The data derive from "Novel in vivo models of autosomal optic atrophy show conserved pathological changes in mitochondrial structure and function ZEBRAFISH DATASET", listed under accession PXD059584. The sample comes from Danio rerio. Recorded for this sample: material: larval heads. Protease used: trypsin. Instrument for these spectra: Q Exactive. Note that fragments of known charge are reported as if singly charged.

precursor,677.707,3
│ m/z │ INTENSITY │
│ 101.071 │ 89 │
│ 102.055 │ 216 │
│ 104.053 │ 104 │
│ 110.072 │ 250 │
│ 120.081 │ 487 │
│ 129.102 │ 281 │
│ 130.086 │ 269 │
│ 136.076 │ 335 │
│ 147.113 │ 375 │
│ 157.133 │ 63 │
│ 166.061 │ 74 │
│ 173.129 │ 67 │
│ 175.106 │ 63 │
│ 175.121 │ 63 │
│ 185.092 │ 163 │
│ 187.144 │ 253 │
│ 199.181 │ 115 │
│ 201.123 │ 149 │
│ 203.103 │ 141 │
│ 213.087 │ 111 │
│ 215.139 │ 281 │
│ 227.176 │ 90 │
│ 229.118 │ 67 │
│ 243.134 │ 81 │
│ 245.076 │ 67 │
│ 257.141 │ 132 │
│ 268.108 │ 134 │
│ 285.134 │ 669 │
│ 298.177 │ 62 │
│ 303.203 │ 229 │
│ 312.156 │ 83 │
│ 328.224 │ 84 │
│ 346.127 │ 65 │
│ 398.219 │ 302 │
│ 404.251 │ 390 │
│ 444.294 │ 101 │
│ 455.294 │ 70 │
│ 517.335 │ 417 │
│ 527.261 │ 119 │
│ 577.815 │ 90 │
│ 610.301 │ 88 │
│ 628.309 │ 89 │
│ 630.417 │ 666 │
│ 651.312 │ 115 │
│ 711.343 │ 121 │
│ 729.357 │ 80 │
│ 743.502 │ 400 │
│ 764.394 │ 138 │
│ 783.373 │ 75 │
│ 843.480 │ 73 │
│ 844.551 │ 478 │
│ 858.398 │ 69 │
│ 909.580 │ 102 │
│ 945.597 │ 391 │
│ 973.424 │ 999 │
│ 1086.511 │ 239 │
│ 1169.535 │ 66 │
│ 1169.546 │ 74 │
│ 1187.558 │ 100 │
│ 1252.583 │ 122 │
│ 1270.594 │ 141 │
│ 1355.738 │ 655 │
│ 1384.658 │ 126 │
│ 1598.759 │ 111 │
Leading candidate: FHIETTEDLTTLIITGVK (99%)
Modified residues: none
Formula: C92H151N21O30
Calculated mass: 2030.0936 Da
Protein: Titin isoform X1 (ttn.2, A0AC58GHF7)
Location: 31774-31791
Organism: Danio rerio
Measured neutral mass: 2030.099 Da
Order not fixed by the main ion series: F1-H2, G16-V17
Peak labels:
973.42  b8
285.13  b2
630.42  y6
120.08  Imm-F
844.55  y8
517.34  y5
743.50  y7
945.60  y9
404.25  y4
147.11  y1
398.22  b3
129.10  y1-18
215.14  int LT
130.09  y1-17
187.14  int LT-28
110.07  Imm-H
1086.51  b9
303.20  y3
102.06  Imm-E
185.09  int TT-18
201.12  int DL-28
203.10  int TT
1270.59  b11-18
257.14  a2
711.34  b6-18
527.26  b4
199.18  int LI-28
1187.56  b10
227.18  int LI
628.31  b5
610.30  b5-18
328.22  int TLI
243.13  int IE
729.36  b6
1169.55  b10-18
858.40  b7
229.12  int DL
245.08  int ED
346.13  int TED
175.11  int TT-28